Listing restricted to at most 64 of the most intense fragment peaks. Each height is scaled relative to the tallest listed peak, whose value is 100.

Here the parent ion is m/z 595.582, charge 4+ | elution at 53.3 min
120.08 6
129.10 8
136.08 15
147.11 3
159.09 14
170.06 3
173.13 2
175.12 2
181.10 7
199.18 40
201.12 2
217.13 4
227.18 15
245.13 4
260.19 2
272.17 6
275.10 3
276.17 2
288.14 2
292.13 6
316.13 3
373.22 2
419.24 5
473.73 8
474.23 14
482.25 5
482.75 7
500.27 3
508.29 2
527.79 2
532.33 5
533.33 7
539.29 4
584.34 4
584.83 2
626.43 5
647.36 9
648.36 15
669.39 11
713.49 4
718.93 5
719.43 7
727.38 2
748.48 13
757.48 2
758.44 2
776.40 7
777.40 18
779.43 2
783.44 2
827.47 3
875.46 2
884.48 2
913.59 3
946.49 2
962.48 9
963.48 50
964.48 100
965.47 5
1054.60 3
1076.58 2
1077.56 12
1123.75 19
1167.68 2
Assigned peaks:
y1 +K: 147.11
y2 +I: 260.19
y6: 757.48
y8 +C[Carbamidomethyl]H: 1054.60
y8²⁺: 527.79
y9 +L: 1167.68
y9²⁺: 584.34
y11²⁺ +GI: 669.39
y12²⁺ +V: 718.93
y13²⁺ +E: 783.44
b2 +IL: 227.18
b5 +ADS: 500.27
b7 +IN: 727.38
y1-H2O: 129.10
y15-NH3²⁺: 875.46
a2: 199.18
y12²⁺ iso1: 719.43
Candidates:
- ILADSINSEVGILC[Carbamidomethyl]HALQK[Carbamidomethyl]IK - about even
- ILADSINSEVGILC[Carbamidomethyl]H[Carbamidomethyl]ALQKIK - less likely
Localization is not certain.
Neutral mass: 2378.299 Da

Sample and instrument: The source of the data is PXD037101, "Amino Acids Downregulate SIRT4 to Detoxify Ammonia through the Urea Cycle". Source species: Mus musculus. Recorded for this sample: material: liver; extract: carbamyl-lysine peptide immunoenrichment. Peptides were generated by digestion with trypsin. Precursors were fragmented using HCD; instrument: Orbitrap Fusion Lumos.